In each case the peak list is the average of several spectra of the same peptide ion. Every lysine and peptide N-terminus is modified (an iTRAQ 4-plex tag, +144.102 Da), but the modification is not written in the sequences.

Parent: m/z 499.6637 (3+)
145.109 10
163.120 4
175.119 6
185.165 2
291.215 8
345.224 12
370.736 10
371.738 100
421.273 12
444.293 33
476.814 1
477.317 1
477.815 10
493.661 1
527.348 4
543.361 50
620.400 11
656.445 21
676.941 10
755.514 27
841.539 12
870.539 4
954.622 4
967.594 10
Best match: IKPDVIVVGIR
Conf.: 0.99
Modified residues: only the fixed ones
Molecular formula: C64[13C]6H125N17[15N]2O16
Peak labels:
145.109 10 whole tag
163.120 4 unassigned
175.119 6 y1
185.165 2 unassigned
291.215 8 unassigned
345.224 12 y3
370.736 10 unassigned
371.738 100 b4++
421.273 12 b5++
444.293 33 y4
476.814 1 unassigned
477.317 1 unassigned
477.815 10 b6++
493.661 1 precursor-H2O+++
527.348 4 b7++
543.361 50 y5
620.400 11 y10++
656.445 21 y6
676.941 10 unassigned
755.514 27 y7
841.539 12 b5
870.539 4 y8
954.622 4 b6
967.594 10 y9

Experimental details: Source organism: Plasmodium falciparum. Fragmented using HCD.